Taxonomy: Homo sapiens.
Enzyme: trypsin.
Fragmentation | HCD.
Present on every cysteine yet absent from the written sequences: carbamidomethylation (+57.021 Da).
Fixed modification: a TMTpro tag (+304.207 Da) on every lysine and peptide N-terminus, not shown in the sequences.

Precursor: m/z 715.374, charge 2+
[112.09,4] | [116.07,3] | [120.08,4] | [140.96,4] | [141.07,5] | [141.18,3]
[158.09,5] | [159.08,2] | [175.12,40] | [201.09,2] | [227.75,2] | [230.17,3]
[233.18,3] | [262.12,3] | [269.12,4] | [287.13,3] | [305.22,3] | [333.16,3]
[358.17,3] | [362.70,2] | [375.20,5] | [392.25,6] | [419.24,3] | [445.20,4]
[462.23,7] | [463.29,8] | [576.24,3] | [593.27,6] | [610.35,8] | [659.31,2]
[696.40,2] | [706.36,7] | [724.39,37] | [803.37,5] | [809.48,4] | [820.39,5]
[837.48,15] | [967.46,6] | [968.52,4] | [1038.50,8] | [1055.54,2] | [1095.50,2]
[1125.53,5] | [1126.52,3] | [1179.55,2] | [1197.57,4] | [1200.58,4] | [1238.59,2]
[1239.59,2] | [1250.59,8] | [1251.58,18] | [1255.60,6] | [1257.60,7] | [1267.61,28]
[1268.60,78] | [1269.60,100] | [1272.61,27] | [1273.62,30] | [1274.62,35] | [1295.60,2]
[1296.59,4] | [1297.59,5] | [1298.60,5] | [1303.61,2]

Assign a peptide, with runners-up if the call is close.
{"SAFNIMSAER": "99%"}

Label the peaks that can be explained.
| m/z | ion |
|---|---|
| 175.12 | y1+ |
| 724.39 | b4+ |
| 837.48 | b5+ |
| 1038.50 | y9+ |
| 610.35 | b3+ |
| 463.29 | b2+ |
| 706.36 | y6+ |
| 462.23 | y4+ |
| 593.27 | y5+ |
| 967.46 | y8+ |
| 392.25 | b1+ |
| 158.09 | y1-NH3+ |
| 820.39 | y7+ |
| 803.37 | y7-NH3+ |
| 375.20 | y3+ |
| 968.52 | b6+ |
| 112.09 | imm(R-NH3) |
| 809.48 | a5+ |
| 120.08 | imm(F) |
| 445.20 | y4-NH3+ |
| 287.13 | y2-NH3+ |
| 333.16 | int. AFN |
| 358.17 | y3-NH3+ |
| 576.24 | y5-NH3+ |
| 305.22 | tag ion |
| 1055.54 | b7+ |
| 696.40 | a4+ |
| 1239.59 | b9-NH3+ isotope |
| 1238.59 | b9-NH3+ |